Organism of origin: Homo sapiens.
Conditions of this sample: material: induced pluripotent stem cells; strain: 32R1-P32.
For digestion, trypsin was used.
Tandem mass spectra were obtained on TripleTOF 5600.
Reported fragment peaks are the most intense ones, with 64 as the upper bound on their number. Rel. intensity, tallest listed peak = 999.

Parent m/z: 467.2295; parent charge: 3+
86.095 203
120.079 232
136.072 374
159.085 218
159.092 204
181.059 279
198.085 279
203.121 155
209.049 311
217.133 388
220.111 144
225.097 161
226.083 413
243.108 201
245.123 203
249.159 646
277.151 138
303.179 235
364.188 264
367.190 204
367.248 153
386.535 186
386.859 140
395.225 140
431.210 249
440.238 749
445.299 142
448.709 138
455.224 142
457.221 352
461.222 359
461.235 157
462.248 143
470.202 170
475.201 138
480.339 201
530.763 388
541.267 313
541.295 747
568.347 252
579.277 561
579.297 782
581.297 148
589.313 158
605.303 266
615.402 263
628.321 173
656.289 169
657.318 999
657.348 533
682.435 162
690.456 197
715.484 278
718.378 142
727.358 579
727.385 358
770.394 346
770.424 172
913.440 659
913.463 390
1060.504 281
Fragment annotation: 440.238 y(3), 913.440 y(6), 727.358 y(5), 579.277 y(8)++, 226.083 b(2)-NH3, 530.763 y(7)++, 461.222 p-H2O+++, 457.221 y(6)++, 1060.504 y(7), 364.188 y(5)++, 431.210 PFW internal, 303.179 y(2), 120.079 F immonium, 159.092 W immonium, 243.108 b(2), 470.202 b(4)-NH3, 656.289 b(5)-NH3, 225.097 b(2)-H2O, 448.709 y(6)-NH3++
Leading candidate: QNPFWWTHQR
ID confidence: 99%
Mods: none; Elemental formula: C66H86N20O15; Calculated monoisotopic mass: 1398.6582 Da; Precursor mass error: +6.1 ppm; Matched intensity: 35%; Neutral mass: 1398.667 Da